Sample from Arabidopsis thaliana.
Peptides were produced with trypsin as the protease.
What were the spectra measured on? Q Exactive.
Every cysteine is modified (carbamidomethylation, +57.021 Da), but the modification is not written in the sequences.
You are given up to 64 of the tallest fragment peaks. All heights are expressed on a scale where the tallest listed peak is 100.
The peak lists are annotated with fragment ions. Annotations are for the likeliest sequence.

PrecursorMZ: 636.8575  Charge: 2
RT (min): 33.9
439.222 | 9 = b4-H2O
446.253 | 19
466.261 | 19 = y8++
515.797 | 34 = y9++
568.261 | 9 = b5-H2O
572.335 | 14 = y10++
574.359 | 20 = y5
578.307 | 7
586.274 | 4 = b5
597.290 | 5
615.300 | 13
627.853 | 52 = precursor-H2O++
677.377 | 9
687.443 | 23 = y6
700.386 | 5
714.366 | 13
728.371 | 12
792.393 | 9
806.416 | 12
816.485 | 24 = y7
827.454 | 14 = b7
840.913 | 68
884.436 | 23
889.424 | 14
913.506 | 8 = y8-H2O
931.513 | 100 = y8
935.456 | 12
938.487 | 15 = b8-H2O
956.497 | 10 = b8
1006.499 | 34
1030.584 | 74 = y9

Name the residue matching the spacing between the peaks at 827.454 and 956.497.
For a gap of 129.043, the match is glutamate (E), with residue mass 129.043.

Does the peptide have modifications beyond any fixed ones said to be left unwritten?
No modification to report.

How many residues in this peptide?
11 amino acid residues.

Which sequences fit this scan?
ELVDELKEIGK
Confidence: 99%

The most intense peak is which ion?
mz=931.513; ion=y8; description=the last 8 residues (DELKEIGK), charge 1+

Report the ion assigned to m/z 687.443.
The peak at m/z 687.443 is y6: the last 6 residues (LKEIGK), charge 1+.

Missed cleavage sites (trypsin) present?
1, after K7.

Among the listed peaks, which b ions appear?
b5, b7 and b8.